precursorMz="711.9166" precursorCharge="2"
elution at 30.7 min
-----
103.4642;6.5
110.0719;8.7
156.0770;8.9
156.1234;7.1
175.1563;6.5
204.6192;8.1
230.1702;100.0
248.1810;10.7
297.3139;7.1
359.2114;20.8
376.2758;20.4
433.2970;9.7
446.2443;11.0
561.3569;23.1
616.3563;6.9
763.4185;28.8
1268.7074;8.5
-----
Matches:
1) (+229.16)-ESLGFVQGK(+229.16) [99%]
Modifications: a TMT 6/10/11-plex tag on the N-terminus and a TMT 6/10/11-plex tag on K9 | Formula: C59[13C]8H109N13[15N]2O18 | Error: -6.9 ppm | Share of listed intensity explained: 75% | Cleavages seen: 7 of 8 | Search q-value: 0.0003 | Source protein: Complement C3a.1 precursor (c3a.1, A0A8M1P7C1) | Position in protein: 1572-1580 | Organism: Danio rerio
Matched peaks:
230.1702	cleaved tag
763.4185	b5
561.3569	y3
359.2114	b1
376.2758	y1
446.2443	b2
433.2970	y2
616.3563	b4

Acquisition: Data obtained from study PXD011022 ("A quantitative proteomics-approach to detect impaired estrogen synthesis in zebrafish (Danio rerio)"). The specimen is from Danio rerio. The sample: material: testis; time: 21 days exposure. Digested with trypsin. Mass spectrometer used: Q Exactive.